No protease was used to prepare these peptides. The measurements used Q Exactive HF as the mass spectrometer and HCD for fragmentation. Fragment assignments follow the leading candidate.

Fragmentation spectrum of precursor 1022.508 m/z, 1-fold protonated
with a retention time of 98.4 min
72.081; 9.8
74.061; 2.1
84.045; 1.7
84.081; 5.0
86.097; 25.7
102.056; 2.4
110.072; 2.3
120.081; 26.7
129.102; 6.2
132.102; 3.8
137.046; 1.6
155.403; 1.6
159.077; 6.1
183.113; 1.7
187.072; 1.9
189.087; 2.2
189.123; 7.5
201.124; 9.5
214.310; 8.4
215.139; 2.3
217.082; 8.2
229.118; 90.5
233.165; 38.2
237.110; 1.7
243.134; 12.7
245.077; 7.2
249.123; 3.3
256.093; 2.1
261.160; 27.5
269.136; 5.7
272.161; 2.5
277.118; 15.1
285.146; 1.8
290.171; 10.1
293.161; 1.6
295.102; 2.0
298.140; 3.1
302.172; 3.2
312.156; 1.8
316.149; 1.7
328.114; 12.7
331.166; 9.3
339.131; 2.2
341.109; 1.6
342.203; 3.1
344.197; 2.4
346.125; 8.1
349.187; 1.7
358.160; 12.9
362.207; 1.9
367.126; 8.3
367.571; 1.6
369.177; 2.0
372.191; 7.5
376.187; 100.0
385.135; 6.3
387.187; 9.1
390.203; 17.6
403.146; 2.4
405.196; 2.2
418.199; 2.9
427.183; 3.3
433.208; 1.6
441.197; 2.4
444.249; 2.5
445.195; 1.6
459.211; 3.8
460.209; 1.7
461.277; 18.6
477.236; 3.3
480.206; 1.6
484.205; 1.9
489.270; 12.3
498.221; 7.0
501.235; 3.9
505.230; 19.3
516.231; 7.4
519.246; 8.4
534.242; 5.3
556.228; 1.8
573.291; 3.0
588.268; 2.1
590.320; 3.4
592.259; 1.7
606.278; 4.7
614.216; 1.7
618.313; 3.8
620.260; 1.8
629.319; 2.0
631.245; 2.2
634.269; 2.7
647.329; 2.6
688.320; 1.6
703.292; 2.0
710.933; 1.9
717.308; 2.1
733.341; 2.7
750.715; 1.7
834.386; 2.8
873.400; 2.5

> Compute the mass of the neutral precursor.
1021.501 Da = 1 × (m/z − 1.00728).

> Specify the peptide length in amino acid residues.
9 residues.

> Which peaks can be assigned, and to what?
132.102: y1+
189.123: y2+
290.171: y3+
405.196: y4+
534.242: y5+
647.329: y6+
229.118: b2+
376.187: b3+
489.270: b4+
618.313: b5+
733.341: b6+
834.386: b7+
272.161: y3-H2O+
387.187: y4-H2O+
516.231: y5-H2O+
629.319: y6-H2O+
873.400: b8-H2O+
201.124: a2+
461.277: a4+
590.320: a5+
159.077: int. TG
189.087: int. DT-CO
215.139: int. IE-CO
217.082: int. DT
233.165: int. FI-CO
243.134: int. IE
245.077: int. ED
249.123: int. EF-CO
261.160: int. FI
277.118: int. EF
328.114: int. EDT-H2O
346.125: int. EDT
358.160: int. IED
372.191: int. EFI-H2O
390.203: int. EFI
403.146: int. EDTG
459.211: int. IEDT
505.230: int. FIED
519.246: int. EFIE
72.081: V immonium
74.061: T immonium
84.045: E-H2O immonium
86.097: L/I immonium
102.056: E immonium
120.081: F immonium

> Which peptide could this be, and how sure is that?
  VEFIEDTGL (prob. 0.99)

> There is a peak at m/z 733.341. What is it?
Assignment for m/z 733.341: b6+, i.e. the first 6 residues (VEFIED), charge 1+.